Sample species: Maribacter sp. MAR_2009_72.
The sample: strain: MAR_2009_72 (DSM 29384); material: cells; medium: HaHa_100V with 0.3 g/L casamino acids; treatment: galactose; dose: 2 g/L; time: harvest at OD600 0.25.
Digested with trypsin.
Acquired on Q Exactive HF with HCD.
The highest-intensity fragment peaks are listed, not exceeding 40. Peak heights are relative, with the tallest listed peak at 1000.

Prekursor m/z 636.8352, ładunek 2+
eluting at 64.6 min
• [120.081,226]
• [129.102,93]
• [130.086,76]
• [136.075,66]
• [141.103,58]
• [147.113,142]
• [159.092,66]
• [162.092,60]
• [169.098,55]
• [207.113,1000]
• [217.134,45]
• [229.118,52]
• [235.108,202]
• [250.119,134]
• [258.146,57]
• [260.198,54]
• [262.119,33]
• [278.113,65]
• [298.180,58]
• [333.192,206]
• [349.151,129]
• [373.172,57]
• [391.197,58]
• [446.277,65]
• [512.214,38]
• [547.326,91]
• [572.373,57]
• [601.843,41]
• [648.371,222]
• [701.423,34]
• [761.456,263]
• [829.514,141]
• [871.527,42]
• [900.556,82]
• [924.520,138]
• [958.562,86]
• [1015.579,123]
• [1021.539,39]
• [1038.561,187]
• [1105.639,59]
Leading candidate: SFNYITTLWK (prob. 99%)
Elemental formula: C62H89N13O16
Precursor mass error: +0.6 ppm
Bond coverage: 8 of 9
Precursor neutral mass: 1271.656 Da
Order not fixed by the main ion series: S1-F2
Fragment ions: 147.11 y1, 333.19 y2, 446.28 y3, 547.33 y4, 648.37 y5, 761.46 y6, 924.52 y7, 1038.56 y8, 235.11 b2, 349.15 b3, 512.21 b4, 129.10 y1-18, 130.09 y1-17, 1021.54 y8-17, 207.11 a2, 250.12 internal NY-28, 262.12 internal FN, 278.11 internal NY, 391.20 internal NYI, 120.08 imm F, 136.08 imm Y, 159.09 imm W